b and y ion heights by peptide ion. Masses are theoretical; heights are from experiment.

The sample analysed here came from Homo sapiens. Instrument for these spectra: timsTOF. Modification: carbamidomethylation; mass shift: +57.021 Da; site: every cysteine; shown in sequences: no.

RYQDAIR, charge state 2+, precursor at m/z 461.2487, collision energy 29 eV
320.17 39 b2+
359.24 100 y3+
448.23 69 b3+
474.27 53 y4+
563.26 56 b4+
602.33 47 y5+
634.29 71 b5+
747.38 44 b6+
765.39 49 y6+

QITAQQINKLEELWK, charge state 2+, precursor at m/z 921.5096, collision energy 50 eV
333.19 57 y2+
343.20 43 b3+
414.23 54 b4+
446.28 58 y3+
542.29 30 b5+
575.32 87 y4+
670.35 10 b6+
704.36 10 y5+
783.44 100 b7+
817.45 81 y6+
945.54 16 y7+
1600.87 28 y13+

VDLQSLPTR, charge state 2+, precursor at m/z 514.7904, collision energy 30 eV
215.10 8 b2+
276.17 8 y2+
328.19 20 b3+
373.22 38 y3+
456.25 5 b4+
486.30 15 y4+
543.28 4 b5+
573.34 100 y5+
656.36 7 b6+
701.39 70 y6+
753.41 7 b7+
814.48 18 y7+
929.51 19 y8+

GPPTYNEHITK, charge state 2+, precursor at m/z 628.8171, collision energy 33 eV
248.16 71 y2+
353.18 47 b4+
498.30 83 y4+
627.35 100 y5+
741.39 86 y6+
759.33 97 b7+
904.45 43 y7+
1005.50 43 y8+
1102.55 22 y9+

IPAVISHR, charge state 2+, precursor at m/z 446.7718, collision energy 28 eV
282.18 20 b3+
381.25 38 b4+
399.21 30 y3+
512.29 100 y4+
611.36 70 y5+
682.40 96 y6+
779.45 55 y7+